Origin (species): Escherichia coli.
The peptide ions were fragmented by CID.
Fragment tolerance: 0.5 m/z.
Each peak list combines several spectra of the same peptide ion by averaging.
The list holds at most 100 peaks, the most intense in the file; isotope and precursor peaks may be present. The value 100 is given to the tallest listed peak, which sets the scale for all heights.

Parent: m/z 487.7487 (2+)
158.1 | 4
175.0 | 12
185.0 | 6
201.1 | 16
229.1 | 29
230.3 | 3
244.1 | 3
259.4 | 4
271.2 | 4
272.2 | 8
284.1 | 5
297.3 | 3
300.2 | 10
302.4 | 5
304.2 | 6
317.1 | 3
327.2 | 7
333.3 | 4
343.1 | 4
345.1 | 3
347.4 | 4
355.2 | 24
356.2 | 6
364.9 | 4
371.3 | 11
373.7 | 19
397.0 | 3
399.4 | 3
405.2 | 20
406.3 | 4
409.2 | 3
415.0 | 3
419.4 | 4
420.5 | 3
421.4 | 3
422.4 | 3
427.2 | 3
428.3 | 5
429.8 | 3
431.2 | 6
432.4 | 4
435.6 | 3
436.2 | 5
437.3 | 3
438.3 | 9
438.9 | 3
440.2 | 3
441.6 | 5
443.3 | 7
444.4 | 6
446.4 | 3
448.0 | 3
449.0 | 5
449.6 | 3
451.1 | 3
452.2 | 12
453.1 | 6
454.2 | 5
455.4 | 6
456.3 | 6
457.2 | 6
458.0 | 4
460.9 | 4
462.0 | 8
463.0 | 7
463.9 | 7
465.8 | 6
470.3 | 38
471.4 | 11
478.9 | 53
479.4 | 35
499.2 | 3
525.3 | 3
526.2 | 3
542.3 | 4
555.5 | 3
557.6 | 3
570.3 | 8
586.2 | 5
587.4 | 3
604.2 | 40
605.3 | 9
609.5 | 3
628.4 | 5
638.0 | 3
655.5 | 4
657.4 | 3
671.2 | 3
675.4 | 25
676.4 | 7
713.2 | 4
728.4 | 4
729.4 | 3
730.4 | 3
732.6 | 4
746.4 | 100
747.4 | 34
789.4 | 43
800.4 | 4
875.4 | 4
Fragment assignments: y1 at 175.0; y2 at 304.2; y3 at 405.2; y5 at 604.2; y6 at 675.4; y7 at 746.4; y7++ at 373.7; y8 at 875.4; y8++ at 438.3; b2 at 229.1; b3 at 300.2; b4 at 371.3; b5 at 499.2; b6 at 570.3; b8 at 800.4; y1-NH3 at 158.1; y7-H2O at 728.4; a2 at 201.1; a3 at 272.2; precursor-H2O++ at 478.9; y3 isotope at 406.3; y5 isotope at 605.3; y6 isotope at 676.4; y7 isotope at 747.4
Sequences that fit:
1. VEAAQATER (prob. 0.99)
Mods: none
Elemental formula: C39H67N13O16
Theoretical neutral mass: 973.4829 Da
Share of listed intensity explained: 50%
Order not shown by the fragments: none